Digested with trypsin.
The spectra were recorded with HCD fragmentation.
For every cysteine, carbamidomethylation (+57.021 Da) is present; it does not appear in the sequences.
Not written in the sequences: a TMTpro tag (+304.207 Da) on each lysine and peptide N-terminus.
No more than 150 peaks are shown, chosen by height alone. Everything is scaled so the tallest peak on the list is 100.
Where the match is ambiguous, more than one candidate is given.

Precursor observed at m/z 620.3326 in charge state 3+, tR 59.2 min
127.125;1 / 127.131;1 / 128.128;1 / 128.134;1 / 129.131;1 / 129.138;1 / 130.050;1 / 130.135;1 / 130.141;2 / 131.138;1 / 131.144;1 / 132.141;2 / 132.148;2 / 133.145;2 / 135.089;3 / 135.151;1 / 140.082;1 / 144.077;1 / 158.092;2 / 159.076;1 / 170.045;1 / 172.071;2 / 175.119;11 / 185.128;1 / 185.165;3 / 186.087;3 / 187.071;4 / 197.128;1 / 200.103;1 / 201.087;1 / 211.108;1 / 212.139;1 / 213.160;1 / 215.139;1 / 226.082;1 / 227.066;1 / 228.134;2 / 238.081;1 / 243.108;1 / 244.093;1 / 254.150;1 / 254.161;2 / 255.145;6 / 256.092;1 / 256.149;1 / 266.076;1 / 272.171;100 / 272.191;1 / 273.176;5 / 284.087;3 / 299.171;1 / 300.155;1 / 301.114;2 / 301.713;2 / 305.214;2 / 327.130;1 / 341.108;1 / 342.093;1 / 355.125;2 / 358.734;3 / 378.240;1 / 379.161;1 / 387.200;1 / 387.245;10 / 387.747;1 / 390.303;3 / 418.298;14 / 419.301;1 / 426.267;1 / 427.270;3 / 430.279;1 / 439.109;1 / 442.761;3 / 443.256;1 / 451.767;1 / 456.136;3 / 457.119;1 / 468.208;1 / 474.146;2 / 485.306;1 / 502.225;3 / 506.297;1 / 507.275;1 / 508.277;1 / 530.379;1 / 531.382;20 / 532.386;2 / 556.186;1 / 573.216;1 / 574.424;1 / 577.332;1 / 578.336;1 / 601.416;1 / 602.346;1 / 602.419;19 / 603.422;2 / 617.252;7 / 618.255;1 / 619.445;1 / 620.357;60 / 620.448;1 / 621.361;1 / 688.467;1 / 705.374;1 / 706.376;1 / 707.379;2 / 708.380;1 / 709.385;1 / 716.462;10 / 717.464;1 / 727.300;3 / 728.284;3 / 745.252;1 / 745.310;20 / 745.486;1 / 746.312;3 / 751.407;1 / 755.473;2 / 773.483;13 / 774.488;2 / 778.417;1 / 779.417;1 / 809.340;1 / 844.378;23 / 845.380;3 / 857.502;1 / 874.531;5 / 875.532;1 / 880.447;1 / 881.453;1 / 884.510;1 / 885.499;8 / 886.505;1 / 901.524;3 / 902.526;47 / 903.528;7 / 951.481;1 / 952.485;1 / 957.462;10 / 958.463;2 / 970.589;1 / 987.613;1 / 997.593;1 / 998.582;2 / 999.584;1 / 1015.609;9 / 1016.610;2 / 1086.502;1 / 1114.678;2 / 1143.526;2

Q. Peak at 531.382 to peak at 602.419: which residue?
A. A gap of 71.037 fits alanine (A), residue mass 71.037.

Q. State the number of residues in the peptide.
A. Peptide length = 14 residues.

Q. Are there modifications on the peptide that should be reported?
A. No, nothing to report.

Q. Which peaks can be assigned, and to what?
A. 127.125 = reporter ion, 127.131 = reporter ion, 128.128 = reporter ion, 128.134 = reporter ion, 129.131 = reporter ion, 129.138 = reporter ion, 130.135 = reporter ion, 130.141 = reporter ion, 131.138 = reporter ion, 131.144 = reporter ion, 132.141 = reporter ion, 132.148 = reporter ion, 133.145 = reporter ion, 135.151 = reporter ion, 144.077 = int NG-CO, 158.092 = y1-NH3, 159.076 = int GE-CO, 172.071 = int NG, 175.119 = y1, 185.128 = int LA, 185.165 = int IV-CO, 186.087 = int AN, 187.071 = int GE, 213.160 = int IV, 228.134 = int VQ, 243.108 = int ANG, 244.093 = int QD, 254.161 = y2-H2O, 255.145 = y2-NH3, 256.149 = y2-NH3 isotope, 272.171 = y2, 273.176 = y2 isotope, 299.171 = int LAN, 300.155 = int GEI, 301.114 = int NGE, 305.214 = tag ion, 387.200 = y3, 390.303 = a1, 418.298 = b1, 419.301 = b1 isotope, 474.146 = int QDDD, 502.225 = y4, 531.382 = b2, 532.386 = b2 isotope, 574.424 = a3, 602.419 = b3, 603.422 = b3 isotope, 617.252 = y5, 618.255 = y5 isotope, 688.467 = a4, 716.462 = b4, 717.464 = b4 isotope, 727.300 = y6-H2O, 728.284 = y6-NH3, 745.310 = y6, 745.486 = a5, 746.312 = y6 isotope, 755.473 = b5-H2O, 773.483 = b5, 774.488 = b5 isotope, 844.378 = y7, 845.380 = y7 isotope, 874.531 = a6, 875.532 = a6 isotope, 884.510 = b6-H2O, 885.499 = b6-NH3, 886.505 = b6-NH3 isotope, 902.526 = b6, 903.528 = b6 isotope, 957.462 = y8, 958.463 = y8 isotope, 987.613 = a7, 997.593 = b7-H2O, 998.582 = b7-NH3, 999.584 = b7-NH3 isotope, 1015.609 = b7, 1016.610 = b7 isotope, 1086.502 = y9, 1114.678 = b8, 1143.526 = y10

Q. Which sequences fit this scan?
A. ILANGEIVQDDDPR
Posterior probability: 0.99

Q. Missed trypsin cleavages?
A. Count: 0.

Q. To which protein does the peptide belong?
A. Protein FAM241B (Fam241b, Q9D882), residues 4 to 17.

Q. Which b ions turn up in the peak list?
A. b1, b2, b3, b4, b5, b6, b7 and b8.

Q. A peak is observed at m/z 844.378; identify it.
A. m/z 844.378 is labelled y7, which refers to the last 7 residues (VQDDDPR), charge 1+.